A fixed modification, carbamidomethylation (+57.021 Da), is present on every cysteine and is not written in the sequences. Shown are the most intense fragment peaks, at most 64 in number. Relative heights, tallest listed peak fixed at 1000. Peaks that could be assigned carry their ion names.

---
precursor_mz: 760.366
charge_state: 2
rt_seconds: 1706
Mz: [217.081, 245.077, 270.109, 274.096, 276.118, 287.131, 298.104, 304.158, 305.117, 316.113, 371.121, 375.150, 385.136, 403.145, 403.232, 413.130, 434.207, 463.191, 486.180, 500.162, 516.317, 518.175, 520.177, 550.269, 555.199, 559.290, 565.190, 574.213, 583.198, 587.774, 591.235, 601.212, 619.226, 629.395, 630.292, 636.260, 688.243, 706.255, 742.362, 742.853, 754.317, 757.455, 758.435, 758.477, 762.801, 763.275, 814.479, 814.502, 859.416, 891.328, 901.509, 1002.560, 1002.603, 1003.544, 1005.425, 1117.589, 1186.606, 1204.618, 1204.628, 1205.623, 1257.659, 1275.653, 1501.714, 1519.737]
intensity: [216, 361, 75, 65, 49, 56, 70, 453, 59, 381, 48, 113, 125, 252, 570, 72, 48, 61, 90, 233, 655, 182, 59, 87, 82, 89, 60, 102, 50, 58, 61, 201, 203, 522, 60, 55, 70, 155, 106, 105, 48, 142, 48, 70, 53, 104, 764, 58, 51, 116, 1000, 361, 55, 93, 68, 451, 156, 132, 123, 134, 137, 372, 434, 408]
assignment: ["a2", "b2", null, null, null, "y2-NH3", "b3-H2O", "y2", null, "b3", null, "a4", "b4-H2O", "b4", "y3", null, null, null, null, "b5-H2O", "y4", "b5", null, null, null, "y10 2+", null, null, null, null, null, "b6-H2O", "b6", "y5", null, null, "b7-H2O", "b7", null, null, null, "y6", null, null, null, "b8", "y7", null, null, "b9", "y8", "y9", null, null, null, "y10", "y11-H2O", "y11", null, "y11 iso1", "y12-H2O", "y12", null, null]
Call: DEASDTSGQILVER
ID confidence: high
Elemental formula: C61H102N18O27
Theoretical neutral mass: 1518.7162 Da
Backbone bonds with an ion: 11 of 13
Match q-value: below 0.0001
From protein: Molybdenum cofactor biosynthesis protein B (moaB, A0A0H3C3L0)
Location: 32-45
Neutral mass: 1518.717 Da

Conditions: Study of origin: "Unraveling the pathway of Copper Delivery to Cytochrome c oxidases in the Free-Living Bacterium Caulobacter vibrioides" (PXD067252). Sample from Caulobacter vibrioides NA1000. The sample: strain: NA1000; material: whole cells. Proteins were cut into peptides with trypsin. The spectra were recorded on timsTOF Pro.